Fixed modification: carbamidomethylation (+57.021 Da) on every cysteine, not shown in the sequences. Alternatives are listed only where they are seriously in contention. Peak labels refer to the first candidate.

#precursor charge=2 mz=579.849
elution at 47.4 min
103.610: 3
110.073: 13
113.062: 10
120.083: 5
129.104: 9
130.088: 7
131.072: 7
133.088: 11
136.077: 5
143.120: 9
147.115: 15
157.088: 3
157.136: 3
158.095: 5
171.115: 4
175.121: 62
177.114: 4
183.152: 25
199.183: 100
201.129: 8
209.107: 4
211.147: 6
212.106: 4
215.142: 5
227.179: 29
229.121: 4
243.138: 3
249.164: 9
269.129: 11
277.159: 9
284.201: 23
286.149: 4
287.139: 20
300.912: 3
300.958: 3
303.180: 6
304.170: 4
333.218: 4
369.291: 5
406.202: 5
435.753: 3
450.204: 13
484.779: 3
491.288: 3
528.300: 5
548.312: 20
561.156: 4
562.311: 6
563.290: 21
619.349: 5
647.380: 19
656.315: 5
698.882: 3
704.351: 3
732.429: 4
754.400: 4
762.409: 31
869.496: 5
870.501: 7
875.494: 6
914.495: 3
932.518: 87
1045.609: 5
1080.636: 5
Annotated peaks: 147.115: y1 | 333.218: y3 | 491.288: y5 | 548.312: y6 | 647.380: y7 | 762.409: y8 | 875.494: y9 | 932.518: y10 | 1045.609: y11 | 227.179: b2 | 284.201: b3 | 129.104: y1-H2O | 130.088: y1-NH3 | 199.183: a2 | 143.120: internal-IG-CO | 171.115: internal-IG | 229.121: internal-ID
Plausible peptides: {"LIGIDVGGTSVK": 0.99}
Formula: C51H91N13O17; Monoisotopic mass: 1157.6656 Da; Share of listed intensity explained: 51%; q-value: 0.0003; Protein match: Glucokinase (glcK, A0A1D2LU08); Protein positions: 5-16

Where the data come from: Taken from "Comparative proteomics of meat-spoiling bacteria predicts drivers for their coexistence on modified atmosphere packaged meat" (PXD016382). Sample details: material: bacterial cells; medium: meat simulation medium; time: exponential growth phase. Digestion was done with trypsin. MS instrument: Q Exactive HF-X | fragmentation: HCD.